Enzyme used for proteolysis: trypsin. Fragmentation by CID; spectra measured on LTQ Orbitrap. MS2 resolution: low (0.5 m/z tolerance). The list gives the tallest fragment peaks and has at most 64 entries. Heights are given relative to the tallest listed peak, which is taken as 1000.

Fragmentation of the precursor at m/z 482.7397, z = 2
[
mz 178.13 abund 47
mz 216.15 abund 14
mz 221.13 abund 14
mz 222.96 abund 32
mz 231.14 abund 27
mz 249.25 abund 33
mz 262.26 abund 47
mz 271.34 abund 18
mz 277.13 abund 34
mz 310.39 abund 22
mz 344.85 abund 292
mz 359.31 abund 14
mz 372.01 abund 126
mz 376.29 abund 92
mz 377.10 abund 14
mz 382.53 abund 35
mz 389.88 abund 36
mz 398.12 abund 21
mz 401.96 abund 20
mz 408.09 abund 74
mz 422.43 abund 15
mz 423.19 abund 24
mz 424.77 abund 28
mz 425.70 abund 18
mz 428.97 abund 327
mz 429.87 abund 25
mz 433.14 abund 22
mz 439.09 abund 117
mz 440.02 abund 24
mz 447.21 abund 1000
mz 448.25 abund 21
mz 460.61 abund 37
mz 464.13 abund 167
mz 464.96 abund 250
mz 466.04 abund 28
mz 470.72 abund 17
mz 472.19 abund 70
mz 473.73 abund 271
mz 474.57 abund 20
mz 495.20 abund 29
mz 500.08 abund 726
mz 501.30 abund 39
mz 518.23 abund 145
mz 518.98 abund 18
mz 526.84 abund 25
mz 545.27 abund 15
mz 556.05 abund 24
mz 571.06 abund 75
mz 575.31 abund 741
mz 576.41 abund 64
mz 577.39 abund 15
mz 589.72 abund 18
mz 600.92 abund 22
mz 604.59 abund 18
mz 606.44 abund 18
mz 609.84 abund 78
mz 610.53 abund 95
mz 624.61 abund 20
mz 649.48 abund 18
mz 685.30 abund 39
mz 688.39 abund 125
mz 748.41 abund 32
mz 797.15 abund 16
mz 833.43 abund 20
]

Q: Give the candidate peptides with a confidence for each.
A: EFLGAANDK
Chance of being right: 0.99

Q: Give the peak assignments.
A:
y2 +DK: 262.26
y3 +N: 376.29
y4 +A: 447.21
y6 +GA: 575.31
y7 +L: 688.39
y7++: 344.85
b2 +EF: 277.13
b7-H2O: 685.30
a2: 249.25
y5 or b5: 518.23
precursor-H2O++: 473.73
y3 13C: 377.10
y4 13C: 448.25
y6 13C: 576.41

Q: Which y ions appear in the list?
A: y2, y3, y4, y6 and y7.